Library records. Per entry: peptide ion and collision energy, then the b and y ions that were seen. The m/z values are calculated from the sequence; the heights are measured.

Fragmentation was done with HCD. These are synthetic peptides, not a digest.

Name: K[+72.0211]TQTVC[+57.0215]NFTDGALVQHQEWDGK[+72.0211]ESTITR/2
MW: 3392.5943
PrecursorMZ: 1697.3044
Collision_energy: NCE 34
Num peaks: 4
175.119 303 y1
276.167 178 y2
531.277 254 b4
963.511 999 y8

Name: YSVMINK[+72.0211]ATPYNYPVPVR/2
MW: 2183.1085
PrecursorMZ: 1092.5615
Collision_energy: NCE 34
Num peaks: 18
175.119 255 y1
251.103 107 b2
350.171 242 b3
371.240 322 y3
470.309 33 y4
481.212 98 b4
567.361 279 y5
708.339 32 b6
730.425 131 y6
844.468 80 y7
908.455 65 b7
1104.584 999 y9
1205.631 534 y10
1276.668 751 y11
1476.785 191 y12
1590.828 500 y13
1703.911 105 y14
1834.952 35 y15

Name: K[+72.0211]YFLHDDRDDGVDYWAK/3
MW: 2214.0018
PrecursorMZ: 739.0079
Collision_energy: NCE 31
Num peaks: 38
147.113 803 y1
218.150 915 y2
364.187 568 b2
404.229 327 y3
496.230 21 b7 2+
511.255 579 b3
567.293 527 y4
574.280 31 b8 2+
612.786 86 y10 2+
624.339 83 b4
631.794 74 b9 2+
670.299 278 y11 2+
682.320 112 y5
689.307 70 b10 2+
717.818 78 b11 2+
727.813 133 y12 2+
761.398 102 b5
767.352 57 b12 2+
781.388 41 y6
796.342 597 y13 2+
824.866 999 b13 2+
838.409 155 y7
852.884 448 y14 2+
876.425 203 b6
906.397 349 b14 2+
926.418 749 y15 2+
953.436 74 y8
991.452 71 b7
999.437 74 b15 2+
1007.950 165 y16 2+
1034.955 112 b16 2+
1224.564 23 y10
1339.591 4 y11
1454.618 18 y12
1533.697 16 b12
1648.724 71 b13
1704.761 20 y14
1811.787 19 b14